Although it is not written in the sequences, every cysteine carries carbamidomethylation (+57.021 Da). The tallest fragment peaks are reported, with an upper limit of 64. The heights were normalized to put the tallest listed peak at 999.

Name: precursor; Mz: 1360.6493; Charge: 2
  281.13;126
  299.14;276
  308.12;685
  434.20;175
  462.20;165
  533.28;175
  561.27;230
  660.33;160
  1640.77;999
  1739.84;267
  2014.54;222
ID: SGYIPSNYVVPADSIQAEEWYFGK 60%
Fragment assignments:
  281.13;126 int(PSN-H2O)
  299.14;276 int(PSN)
  308.12;685 b3
  434.20;175 ?
  462.20;165 int(PSNY)
  533.28;175 ?
  561.27;230 int(PSNYV)
  660.33;160 int(PSNYVV)
  1640.77;999 y14
  1739.84;267 y15
  2014.54;222 ?

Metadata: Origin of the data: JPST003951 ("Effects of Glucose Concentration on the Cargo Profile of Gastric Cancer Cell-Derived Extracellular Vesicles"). Derived from Mus musculus. The digesting enzyme was trypsin. MS instrument: Q Exactive.